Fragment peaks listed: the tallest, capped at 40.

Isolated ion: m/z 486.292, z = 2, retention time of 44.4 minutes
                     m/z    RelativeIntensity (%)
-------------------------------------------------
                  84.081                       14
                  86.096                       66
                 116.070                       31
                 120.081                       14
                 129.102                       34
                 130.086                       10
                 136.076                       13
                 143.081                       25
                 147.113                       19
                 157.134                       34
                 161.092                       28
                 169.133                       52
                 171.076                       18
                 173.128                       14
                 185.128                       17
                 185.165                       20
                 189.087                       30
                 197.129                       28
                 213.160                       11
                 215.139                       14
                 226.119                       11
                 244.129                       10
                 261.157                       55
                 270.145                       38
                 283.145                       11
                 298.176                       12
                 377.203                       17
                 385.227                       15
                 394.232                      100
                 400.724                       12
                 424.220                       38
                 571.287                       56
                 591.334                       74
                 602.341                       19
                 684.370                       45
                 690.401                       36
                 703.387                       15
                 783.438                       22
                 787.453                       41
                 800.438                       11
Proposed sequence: LAPVTLTEK (99%)
Modifications: none
Molecular formula: C44H78N10O14
Measured neutral mass: 970.569 Da
Assignments: {"y7 2+": 394.232, "y5": 591.334, "L/I immonium": 86.096, "y7": 787.453, "y6": 690.401, "y1-H2O": 129.102, "a2": 157.134, "y1": 147.113, "b2": 185.128, "y3": 377.203, "y7-H2O 2+": 385.227, "K-NH3 immonium": 84.081, "int(PVT)": 298.176, "y1-NH3": 130.086}

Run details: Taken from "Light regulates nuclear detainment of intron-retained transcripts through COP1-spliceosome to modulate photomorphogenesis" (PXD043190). The sample under study is from Arabidopsis thaliana. The sample: genotype: DCS3 overexpression (HA tag); treatment: immunoprecipitation bait DCS3 (HA tag). Proteins were digested with trypsin. The mass spectrometer used was Orbitrap Fusion, with HCD as the fragmentation method.